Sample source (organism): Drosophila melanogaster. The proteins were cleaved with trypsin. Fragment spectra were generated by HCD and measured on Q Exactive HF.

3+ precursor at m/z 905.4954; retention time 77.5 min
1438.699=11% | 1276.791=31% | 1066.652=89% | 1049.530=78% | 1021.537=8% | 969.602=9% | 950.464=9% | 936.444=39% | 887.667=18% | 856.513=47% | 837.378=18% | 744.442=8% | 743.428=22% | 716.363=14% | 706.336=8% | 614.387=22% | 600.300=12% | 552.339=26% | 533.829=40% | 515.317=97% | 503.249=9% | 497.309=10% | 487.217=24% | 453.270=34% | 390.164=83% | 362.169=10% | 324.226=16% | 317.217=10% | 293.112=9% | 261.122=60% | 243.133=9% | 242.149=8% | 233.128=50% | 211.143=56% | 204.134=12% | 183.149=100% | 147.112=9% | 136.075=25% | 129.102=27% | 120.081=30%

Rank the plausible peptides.
1. YGLKDEMVLPYEPIPIIEVPTLGK 99%

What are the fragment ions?
y1-H2O: 129.102
immonium Y: 136.075
y1: 147.112
internal LP-CO: 183.149
y2: 204.134
internal LP: 211.143
internal PY-CO: 233.128
internal IE: 243.133
internal PY: 261.122
internal YE: 293.112
y3: 317.217
internal IPI: 324.226
internal PYE: 390.164
internal PIIE: 453.270
internal PYEP: 487.217
y5-H2O: 497.309
internal LPYE: 503.249
y5: 515.317
y10(2+): 533.829
internal PIIEV: 552.339
internal PYEPI: 600.300
y6: 614.387
b6: 706.336
y7: 743.428
b7: 837.378
y8: 856.513
b8: 936.444
y9: 969.602
a9: 1021.537
b9: 1049.530
y10: 1066.652
y12: 1276.791
b12: 1438.699

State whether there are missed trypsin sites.
Missed cleavages: 1; C-terminal to K4.